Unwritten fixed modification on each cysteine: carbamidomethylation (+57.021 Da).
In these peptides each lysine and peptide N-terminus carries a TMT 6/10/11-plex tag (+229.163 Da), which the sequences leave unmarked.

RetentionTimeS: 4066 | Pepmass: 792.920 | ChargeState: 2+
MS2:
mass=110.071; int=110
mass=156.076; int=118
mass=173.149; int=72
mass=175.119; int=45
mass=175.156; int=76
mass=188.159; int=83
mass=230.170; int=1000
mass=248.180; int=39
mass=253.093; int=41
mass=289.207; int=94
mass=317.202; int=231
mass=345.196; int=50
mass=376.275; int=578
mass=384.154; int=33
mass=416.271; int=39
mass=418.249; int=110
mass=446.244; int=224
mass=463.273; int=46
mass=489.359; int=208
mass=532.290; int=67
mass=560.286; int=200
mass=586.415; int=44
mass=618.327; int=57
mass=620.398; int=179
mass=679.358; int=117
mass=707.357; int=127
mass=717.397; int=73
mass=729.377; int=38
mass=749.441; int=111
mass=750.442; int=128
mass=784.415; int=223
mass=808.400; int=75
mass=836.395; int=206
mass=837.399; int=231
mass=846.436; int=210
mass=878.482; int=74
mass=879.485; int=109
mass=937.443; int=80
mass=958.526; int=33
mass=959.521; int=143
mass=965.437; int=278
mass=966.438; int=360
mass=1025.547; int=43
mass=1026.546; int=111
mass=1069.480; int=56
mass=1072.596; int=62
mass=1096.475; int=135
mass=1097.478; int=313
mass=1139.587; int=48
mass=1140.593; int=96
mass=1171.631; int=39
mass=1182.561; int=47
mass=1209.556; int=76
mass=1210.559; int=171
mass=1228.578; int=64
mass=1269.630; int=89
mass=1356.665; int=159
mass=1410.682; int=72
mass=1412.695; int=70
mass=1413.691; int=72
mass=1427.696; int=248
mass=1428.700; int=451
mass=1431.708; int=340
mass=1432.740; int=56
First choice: SENFEEMLK
Probability correct: 99%
PTMs: only the fixed ones
Molecular formula: C64[13C]8H115N13[15N]2O22S
Monoisotopic mass: 1583.8271 Da
Bonds covered: 8 of 8
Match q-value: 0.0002
Neutral mass: 1583.825 Da
Stretches of unproven order: none
Fragment matches: tag ion = 230.170, a1 = 289.207, b1 = 317.202, y1 = 376.275, a2 = 418.249, b2 = 446.244, y2 = 489.359, a3 = 532.290, b3 = 560.286, y3 = 620.398, a4 = 679.358, b4 = 707.357, y4 = 749.441, prec-17^2 = 784.415, a5 = 808.400, b5 = 836.395, y5 = 878.482, a6 = 937.443, b6 = 965.437, y6 = 1025.547, b7 = 1096.475, y7 = 1139.587, b8 = 1209.556

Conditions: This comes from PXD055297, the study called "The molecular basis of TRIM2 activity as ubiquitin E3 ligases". The study's record names Homo sapiens and Mus musculus. The proteins were cleaved with trypsin. Acquired with HCD fragmentation.